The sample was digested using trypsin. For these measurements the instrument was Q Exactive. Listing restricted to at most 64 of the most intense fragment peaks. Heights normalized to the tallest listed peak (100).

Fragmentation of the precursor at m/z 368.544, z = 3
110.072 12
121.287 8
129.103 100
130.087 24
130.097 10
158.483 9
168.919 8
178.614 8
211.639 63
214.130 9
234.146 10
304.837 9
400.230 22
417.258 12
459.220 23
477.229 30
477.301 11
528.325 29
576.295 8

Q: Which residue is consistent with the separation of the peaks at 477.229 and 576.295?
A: The spacing comes out at 99.066. That corresponds to valine (V), residue mass 99.068.

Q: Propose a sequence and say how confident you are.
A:
  GRVSKVENSK	secure, 99%

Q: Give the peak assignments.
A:
* 129.103 = y1-H2O
* 130.087 = y1-NH3
* 214.130 = b2
* 234.146 = y2
* 400.230 = b4
* 459.220 = y4-H2O
* 477.229 = y4
* 528.325 = b5
* 576.295 = y5

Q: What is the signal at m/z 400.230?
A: m/z 400.230, ion b4, the first 4 residues (GRVS), charge 1+.

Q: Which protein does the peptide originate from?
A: Small ribosomal subunit protein uS12 (rpsL, P21472), residues 11 to 20.

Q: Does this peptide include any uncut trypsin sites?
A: Number missed: 2, directly after R2 and K5.

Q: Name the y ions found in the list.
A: y2, y4 and y5.